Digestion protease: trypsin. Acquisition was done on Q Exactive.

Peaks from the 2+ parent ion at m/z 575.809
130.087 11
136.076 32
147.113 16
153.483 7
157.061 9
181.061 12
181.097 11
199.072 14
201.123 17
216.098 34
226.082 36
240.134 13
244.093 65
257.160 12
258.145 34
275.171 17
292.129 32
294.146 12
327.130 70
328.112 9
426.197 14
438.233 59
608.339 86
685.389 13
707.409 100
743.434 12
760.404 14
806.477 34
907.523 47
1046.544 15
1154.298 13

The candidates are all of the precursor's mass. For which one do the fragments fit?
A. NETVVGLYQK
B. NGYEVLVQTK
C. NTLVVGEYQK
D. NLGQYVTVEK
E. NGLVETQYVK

A, which is NETVVGLYQK. Series b and y, matched ions: 8 for A, 1 for B, 4 for C, 1 for D and 1 for E.

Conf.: 99%
Ion assignments: 130.087 is y1-NH3 | 136.076 is immonium Y | 147.113 is y1 | 201.123 is internal-TV | 216.098 is a2 | 226.082 is b2-H2O | 244.093 is b2 | 257.160 is y2-H2O | 258.145 is y2-NH3 | 275.171 is y2 | 292.129 is internal-YQ | 327.130 is b3-H2O | 328.112 is b3-NH3 | 426.197 is b4-H2O | 438.233 is y3 | 608.339 is y5 | 707.409 is y6 | 806.477 is y7 | 907.523 is y8